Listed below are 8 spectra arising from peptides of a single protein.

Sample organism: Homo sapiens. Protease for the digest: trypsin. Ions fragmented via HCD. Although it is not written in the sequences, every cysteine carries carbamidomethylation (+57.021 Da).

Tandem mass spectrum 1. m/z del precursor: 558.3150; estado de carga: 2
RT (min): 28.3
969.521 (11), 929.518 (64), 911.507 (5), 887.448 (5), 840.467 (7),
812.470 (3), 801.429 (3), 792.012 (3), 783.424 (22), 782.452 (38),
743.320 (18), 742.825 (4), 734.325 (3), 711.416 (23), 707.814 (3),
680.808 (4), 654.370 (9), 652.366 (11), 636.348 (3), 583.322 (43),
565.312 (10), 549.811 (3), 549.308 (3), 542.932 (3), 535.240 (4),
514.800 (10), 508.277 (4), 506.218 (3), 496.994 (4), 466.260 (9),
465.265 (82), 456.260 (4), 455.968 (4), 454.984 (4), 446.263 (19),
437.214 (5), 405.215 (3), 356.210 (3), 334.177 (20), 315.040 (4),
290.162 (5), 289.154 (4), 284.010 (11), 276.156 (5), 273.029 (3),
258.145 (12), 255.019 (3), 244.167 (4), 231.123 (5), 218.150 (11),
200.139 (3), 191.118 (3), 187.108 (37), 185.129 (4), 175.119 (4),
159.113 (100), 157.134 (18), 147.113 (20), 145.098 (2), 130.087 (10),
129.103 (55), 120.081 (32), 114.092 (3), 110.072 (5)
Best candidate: SVFAKHGLEK
ID confidence: very strong, 99%
Marked peaks:
110.072,Imm-H
120.081,Imm-F
129.103,y1-18
130.087,y1-17
147.113,y1
159.113,a2
187.108,b2
200.139,AK internal
258.145,y2-18
276.156,y2
334.177,b3
356.210,y6(2+)
405.215,b4
437.214,HGLE internal
446.263,y4
456.260,y8-18(2+)
465.265,y8(2+)
514.800,y9(2+)
549.308,p-18(2+)
549.811,p-18(2+)+i
565.312,y5-18
583.322,y5
711.416,y6
782.452,y7
840.467,b8
911.507,y8-18
929.518,y8
969.521,b9

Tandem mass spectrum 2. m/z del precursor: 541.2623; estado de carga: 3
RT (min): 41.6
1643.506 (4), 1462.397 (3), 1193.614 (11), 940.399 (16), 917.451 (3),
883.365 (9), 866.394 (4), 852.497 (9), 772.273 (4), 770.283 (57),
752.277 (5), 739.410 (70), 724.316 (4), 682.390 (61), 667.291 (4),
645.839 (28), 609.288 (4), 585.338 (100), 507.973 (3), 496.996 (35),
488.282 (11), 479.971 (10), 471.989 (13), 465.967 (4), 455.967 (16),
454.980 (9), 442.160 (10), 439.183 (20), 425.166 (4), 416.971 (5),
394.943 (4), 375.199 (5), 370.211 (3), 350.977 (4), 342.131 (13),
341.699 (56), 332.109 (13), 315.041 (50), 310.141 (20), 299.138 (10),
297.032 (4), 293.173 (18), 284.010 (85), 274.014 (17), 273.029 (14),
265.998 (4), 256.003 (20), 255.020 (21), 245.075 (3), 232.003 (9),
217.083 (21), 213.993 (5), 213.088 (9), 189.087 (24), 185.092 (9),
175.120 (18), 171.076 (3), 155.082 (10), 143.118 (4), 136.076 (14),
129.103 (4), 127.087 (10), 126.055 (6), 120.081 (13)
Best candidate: SEDPPDELGPPLAER
ID confidence: very strong, 99%
Marked peaks:
127.087,GP-28 internal
155.082,GP internal
175.120,y1
185.092,DP-28 internal
189.087,a2
213.088,DP internal
217.083,b2
245.075,ED internal
293.173,y5(2+)
310.141,DPP internal
332.109,b3
341.699,y6(2+)
342.131,EDP internal
370.211,y7(2+)
375.199,y3
425.166,DPPD internal
439.183,EDPP internal
488.282,y4
585.338,y5
609.288,PPDELG internal
645.839,y12(2+)
682.390,y6
739.410,y7
752.277,b7-18
770.283,b7
852.497,y8
883.365,b8
940.399,b9
1193.614,y11

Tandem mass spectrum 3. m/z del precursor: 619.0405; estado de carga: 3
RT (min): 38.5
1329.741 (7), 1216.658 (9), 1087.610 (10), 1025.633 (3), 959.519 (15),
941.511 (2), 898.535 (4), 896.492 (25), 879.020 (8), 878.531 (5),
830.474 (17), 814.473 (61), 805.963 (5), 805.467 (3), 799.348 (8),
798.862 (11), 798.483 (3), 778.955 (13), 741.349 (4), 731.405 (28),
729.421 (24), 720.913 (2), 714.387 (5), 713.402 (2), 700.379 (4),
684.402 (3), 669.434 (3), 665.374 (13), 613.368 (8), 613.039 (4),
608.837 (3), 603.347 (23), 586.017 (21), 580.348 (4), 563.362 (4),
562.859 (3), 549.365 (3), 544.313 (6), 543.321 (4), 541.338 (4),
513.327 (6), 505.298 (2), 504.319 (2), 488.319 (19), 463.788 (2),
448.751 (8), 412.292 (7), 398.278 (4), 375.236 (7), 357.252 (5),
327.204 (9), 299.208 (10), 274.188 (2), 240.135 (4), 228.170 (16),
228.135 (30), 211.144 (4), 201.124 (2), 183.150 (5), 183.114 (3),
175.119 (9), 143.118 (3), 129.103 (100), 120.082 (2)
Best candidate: VKAVKLEKEVQDLTVR
ID confidence: very strong, 99%
Marked peaks:
175.119,y1
183.114,TV-18 internal
201.124,TV internal
211.144,b2-17
228.135,VQ internal
228.170,b2
274.188,y2
299.208,b3
375.236,y3
398.278,b4
412.292,AVKL internal
488.319,y4
504.319,b9-18(2+)
513.327,b9(2+)
543.321,y14(3+)
544.313,y9(2+)
562.859,b10(2+)
563.362,b10(2+)+i
586.017,y15(3+)
603.347,y5
608.837,y10(2+)
613.039,p-18(3+)
613.368,p-17(3+)
665.374,y11(2+)
684.402,b12(2+)
713.402,y6-18
714.387,y6-17
720.913,y12-17(2+)
729.421,y12(2+)
731.405,y6
778.955,y13(2+)
805.467,y14-18(2+)
805.963,y14-17(2+)
814.473,y14(2+)
830.474,y7
878.531,y15(2+)
941.511,y8-18
959.519,y8
1025.633,b9
1087.610,y9
1216.658,y10
1329.741,y11

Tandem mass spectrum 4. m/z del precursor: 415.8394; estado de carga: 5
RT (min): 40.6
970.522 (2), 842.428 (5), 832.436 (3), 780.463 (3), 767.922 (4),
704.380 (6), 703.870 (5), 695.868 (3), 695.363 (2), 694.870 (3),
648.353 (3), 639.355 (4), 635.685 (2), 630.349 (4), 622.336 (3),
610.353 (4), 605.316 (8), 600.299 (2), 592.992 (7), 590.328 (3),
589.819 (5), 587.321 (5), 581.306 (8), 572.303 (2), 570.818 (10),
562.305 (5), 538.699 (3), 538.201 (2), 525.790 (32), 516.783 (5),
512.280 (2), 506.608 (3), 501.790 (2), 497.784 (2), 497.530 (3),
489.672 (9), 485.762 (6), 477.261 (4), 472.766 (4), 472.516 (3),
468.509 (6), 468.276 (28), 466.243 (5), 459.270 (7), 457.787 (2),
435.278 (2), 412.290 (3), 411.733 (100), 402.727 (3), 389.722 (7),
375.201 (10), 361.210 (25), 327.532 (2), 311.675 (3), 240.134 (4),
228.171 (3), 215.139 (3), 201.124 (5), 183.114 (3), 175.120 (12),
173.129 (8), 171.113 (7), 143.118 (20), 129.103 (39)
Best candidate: AVKLEKEVQDLTVRYQR
ID confidence: very strong, 99%
Marked peaks:
143.118,a2
171.113,b2
173.129,TV-28 internal
175.120,y1
183.114,TV-18 internal
201.124,TV internal
215.139,LT internal
228.171,VK internal
311.675,y4(2+)
361.210,y5(2+)
402.727,y6-18(2+)
411.733,y6(2+)
412.290,b4
459.270,y7-18(2+)
466.243,y3
468.276,y7(2+)
512.280,y12(3+)
516.783,y8-18(2+)
525.790,y8(2+)
562.305,b10-17(2+)
570.818,b10(2+)
581.306,y9-17(2+)
589.819,y9(2+)
592.992,y14(3+)
605.316,y4-17
630.349,y10-18(2+)
635.685,y15(3+)
639.355,y10(2+)
694.870,y11-18(2+)
695.363,y11-17(2+)
703.870,y11(2+)
704.380,y5-17
767.922,y12(2+)
780.463,b7-18
832.436,y13(2+)

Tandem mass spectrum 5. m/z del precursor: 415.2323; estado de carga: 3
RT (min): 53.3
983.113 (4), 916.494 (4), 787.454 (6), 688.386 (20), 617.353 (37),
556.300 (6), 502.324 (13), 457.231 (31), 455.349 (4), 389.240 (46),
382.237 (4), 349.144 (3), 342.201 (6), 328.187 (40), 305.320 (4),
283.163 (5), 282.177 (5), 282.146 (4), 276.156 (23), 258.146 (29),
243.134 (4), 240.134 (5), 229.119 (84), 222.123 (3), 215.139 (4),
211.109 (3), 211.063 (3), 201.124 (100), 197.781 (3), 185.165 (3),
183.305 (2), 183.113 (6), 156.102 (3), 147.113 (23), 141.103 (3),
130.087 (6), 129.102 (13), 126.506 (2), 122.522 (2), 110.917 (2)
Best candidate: DLVEVADILEK
ID confidence: very strong, 99%
Marked peaks:
129.102,y1-18
130.087,y1-17
147.113,y1
201.124,a2
211.109,b2-18
215.139,LE-28 internal
229.119,b2
243.134,LE internal
258.146,y2-18
276.156,y2
328.187,b3
342.201,LVE internal
389.240,y3
457.231,b4
502.324,y4
556.300,b5
617.353,y5
688.386,y6
787.454,y7
916.494,y8

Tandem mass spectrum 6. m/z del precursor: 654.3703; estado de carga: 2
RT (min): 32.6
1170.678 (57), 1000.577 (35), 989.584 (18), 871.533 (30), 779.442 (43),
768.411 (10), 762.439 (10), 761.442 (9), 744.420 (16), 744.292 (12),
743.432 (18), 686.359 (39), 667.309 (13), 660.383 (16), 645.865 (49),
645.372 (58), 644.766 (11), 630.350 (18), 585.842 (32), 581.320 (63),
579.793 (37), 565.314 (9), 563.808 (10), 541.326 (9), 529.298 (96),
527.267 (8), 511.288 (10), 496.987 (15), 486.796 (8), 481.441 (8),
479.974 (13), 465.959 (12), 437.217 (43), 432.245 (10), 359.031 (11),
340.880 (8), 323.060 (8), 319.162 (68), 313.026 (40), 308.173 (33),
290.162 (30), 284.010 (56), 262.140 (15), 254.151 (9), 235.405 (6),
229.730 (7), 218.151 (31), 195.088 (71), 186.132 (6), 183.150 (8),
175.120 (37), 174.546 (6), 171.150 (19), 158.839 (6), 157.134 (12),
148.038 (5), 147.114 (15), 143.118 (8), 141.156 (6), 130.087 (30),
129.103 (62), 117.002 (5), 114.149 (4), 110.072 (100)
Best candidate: HGLEKLTPIGDK
ID confidence: very strong, 99%
Marked peaks:
110.072,Imm-H
129.103,y1-18
130.087,y1-17
147.114,y1
195.088,b2
262.140,y2
290.162,b3-18
308.173,b3
319.162,y3
432.245,y4
437.217,b4
511.288,y5-18
529.298,y5
565.314,b5
581.320,b11(2+)
585.842,y11(2+)
630.350,y6
645.372,p-18(2+)
645.865,p-17(2+)
660.383,b6-18
743.432,y7
761.442,b7-18
779.442,b7
871.533,y8
989.584,b9
1000.577,y9
1170.678,y11

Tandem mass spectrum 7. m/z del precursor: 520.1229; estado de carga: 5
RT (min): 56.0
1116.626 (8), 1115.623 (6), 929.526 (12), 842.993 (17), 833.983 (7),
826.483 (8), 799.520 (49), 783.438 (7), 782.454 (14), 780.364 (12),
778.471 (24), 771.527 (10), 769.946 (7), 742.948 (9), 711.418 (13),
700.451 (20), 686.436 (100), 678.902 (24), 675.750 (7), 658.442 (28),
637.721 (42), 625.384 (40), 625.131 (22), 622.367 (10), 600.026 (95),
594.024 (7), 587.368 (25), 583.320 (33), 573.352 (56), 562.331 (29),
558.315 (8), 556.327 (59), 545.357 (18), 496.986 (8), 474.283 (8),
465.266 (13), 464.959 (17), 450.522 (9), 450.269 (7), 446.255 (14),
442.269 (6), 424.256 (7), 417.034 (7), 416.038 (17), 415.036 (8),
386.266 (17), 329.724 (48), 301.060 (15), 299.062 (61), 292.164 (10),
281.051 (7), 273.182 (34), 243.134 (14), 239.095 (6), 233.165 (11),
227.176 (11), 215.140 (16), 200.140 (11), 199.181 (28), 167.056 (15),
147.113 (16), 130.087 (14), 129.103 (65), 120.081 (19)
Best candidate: VFRGLLLLEAKLKSVFAKHGLEK
ID confidence: very strong, 99%
Marked peaks:
120.081,Imm-F
129.103,y1-18
130.087,y1-17
147.113,y1
199.181,LL-28 internal
200.140,AK internal
215.140,LE-28 internal
227.176,LL internal
243.134,LE internal
292.164,y5(2+)
442.269,LEAK internal
465.266,y8(2+)
474.283,FRGL internal
545.357,a5
556.327,b5-17
558.315,y10(2+)
562.331,y15(3+)
573.352,b5
583.320,y5
600.026,y16(3+)
622.367,y11(2+)
637.721,y17(3+)
658.442,a6
678.902,y12(2+)
686.436,b6
711.418,y6
742.948,y13(2+)
771.527,a7
778.471,y14(2+)
782.454,y7
799.520,b7
833.983,y15-18(2+)
842.993,y15(2+)
929.526,y8
1115.623,y10
1116.626,y10+i

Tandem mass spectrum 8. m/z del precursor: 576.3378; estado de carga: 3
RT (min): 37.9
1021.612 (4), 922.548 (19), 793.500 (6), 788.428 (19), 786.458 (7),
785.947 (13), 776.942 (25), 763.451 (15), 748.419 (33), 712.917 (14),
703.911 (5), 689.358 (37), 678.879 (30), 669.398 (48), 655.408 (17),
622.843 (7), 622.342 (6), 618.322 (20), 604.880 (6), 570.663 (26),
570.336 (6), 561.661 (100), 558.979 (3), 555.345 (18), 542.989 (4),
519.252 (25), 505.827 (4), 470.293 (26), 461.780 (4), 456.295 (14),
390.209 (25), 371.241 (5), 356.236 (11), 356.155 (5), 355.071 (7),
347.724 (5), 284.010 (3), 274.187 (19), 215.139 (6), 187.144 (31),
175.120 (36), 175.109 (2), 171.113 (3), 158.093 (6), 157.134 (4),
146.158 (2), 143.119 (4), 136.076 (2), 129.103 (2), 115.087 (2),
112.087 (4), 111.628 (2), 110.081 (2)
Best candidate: TIRLARVEVAVESQR
ID confidence: very strong, 99%
Marked peaks:
112.087,Imm-R-17
143.119,VA-28 internal
158.093,y1-17
171.113,VA internal
175.120,y1
187.144,a2
215.139,b2
347.724,b6-17(2+)
356.236,b6(2+)
371.241,b3
390.209,y3
461.780,b8-17(2+)
470.293,b8(2+)
519.252,y4
555.345,b10(2+)
570.336,p-18(3+)
570.663,p-17(3+)
604.880,b11(2+)
618.322,y5
622.342,y11(2+)
622.843,y11(2+)+i
669.398,b12(2+)
678.879,y12(2+)
689.358,y6
703.911,b13-18(2+)
712.917,b13(2+)
748.419,y13-17(2+)
776.942,b14(2+)
788.428,y7
793.500,b7-17
922.548,b8-17
1021.612,b9-17

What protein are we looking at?
GrpE protein homolog 2, mitochondrial (GRPEL2, Q8TAA5).

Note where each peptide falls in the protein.
SEDPPDELGPPLAER (46-60), VKAVKLEKEVQDLTVR (64-79), AVKLEKEVQDLTVRYQR (66-82), DLVEVADILEK (112-122), VFRGLLLLEAKLKSVFAKHGLEK (143-165), SVFAKHGLEK (156-165), HGLEKLTPIGDK (161-172), TIRLARVEVAVESQR (209-223).

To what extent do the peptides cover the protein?
The coverage comes to 90 of 225 residues, or 40%.